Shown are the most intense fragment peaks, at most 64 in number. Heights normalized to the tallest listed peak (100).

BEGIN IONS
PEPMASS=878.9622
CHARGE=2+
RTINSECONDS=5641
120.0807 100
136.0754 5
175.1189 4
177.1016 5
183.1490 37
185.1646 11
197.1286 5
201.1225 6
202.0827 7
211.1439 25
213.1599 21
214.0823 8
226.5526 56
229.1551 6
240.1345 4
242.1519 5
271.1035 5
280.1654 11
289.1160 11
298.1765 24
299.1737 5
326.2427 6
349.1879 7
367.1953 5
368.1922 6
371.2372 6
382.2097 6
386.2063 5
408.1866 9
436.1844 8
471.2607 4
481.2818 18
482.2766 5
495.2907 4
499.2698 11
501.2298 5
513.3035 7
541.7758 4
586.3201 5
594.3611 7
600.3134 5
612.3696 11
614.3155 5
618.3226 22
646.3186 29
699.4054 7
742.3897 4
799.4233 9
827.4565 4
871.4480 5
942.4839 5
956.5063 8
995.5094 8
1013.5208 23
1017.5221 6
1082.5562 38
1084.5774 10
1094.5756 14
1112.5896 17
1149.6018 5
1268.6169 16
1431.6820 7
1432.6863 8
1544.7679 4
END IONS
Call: VLLYGEPWGGWGAPVR
How sure: high
Other possibilities: -
Chemical formula: C85H121N21O20; Theoretical neutral mass: 1755.9097 Da; Precursor error: +0.1 ppm; Protein's organism: Fervidobacterium changbaicum; Cleavage: one end was not made by the enzyme; Stretches of unproven order: V1-L2, G5-E6, P7-W8, G10-A13, P14-V15
Identified fragments: {"y1": 175.12, "y3": 371.24, "y7": 742.39, "y8": 799.42, "y10": 1082.56, "y10^2+": 541.78, "y12": 1268.62, "y13": 1431.68, "y14": 1544.77, "b2": 213.16, "b3": 326.24, "y5-NH3": 482.28, "a2": 185.16, "immonium Y": 136.08, "y13 isotope": 1432.69}

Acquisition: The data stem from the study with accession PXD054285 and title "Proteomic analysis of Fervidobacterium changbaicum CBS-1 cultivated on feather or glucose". Organism(s): Fervidobacterium changbaicum. Conditions of this sample: strain: CBS-1; genome: CP026721. Enzyme used for proteolysis: trypsin. Data were collected on Orbitrap Exploris 480.